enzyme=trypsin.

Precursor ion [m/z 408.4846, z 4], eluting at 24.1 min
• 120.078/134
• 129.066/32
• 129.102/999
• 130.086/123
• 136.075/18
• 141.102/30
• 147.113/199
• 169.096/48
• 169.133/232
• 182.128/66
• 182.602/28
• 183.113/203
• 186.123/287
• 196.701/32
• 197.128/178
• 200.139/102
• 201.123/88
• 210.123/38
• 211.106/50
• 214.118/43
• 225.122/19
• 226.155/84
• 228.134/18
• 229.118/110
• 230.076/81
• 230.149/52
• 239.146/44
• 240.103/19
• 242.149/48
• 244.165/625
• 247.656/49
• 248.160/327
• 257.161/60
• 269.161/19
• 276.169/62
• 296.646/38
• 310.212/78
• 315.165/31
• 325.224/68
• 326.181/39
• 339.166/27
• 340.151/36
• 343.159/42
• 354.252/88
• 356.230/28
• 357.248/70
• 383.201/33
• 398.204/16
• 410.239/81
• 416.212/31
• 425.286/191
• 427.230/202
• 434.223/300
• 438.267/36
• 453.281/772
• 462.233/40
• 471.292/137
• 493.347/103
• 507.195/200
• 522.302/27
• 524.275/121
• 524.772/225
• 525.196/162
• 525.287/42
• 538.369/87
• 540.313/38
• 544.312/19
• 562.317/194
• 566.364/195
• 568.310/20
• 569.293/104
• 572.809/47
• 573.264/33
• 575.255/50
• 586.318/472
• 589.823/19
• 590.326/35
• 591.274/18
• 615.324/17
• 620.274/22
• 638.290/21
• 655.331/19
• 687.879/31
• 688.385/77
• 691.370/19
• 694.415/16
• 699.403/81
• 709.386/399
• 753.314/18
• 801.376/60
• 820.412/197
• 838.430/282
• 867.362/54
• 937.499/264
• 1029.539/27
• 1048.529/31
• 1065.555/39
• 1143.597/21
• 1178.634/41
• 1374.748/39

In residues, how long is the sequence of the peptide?
Number of residues: 15.

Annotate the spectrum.
y1 147.113 | y2 248.160 | y4 434.223 | y5 562.317 | y6 709.386 | y7 838.430 | y8 937.499 | y9 1065.555 | y10 1178.634 | y10(2+) 589.823 | y12 1374.748 | y12(2+) 687.879 | b2 129.066 | b3 257.161 | b5 453.281 | b6 566.364 | y1-H2O 129.102 | y1-NH3 130.086 | y2-H2O 230.149 | y4-H2O 416.212 | y5-H2O 544.312 | y6-H2O 691.370 | y7-H2O 820.412 | y9-NH3 1048.529 | y9-H2O(2+) 524.275 | y9-NH3(2+) 524.772 | b3-H2O(2+) 120.078 | b4-NH3(2+) 169.096 | a5 425.286 | a6 538.369 | internal PVI 310.212 | internal KGE 315.165 | internal KPV 325.224 | internal PVIQ 438.267 | internal EFKG 462.233

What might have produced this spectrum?
AGKPVIQVEFKGETK
Confidence in the match: 99%
Alternative assignments: n/a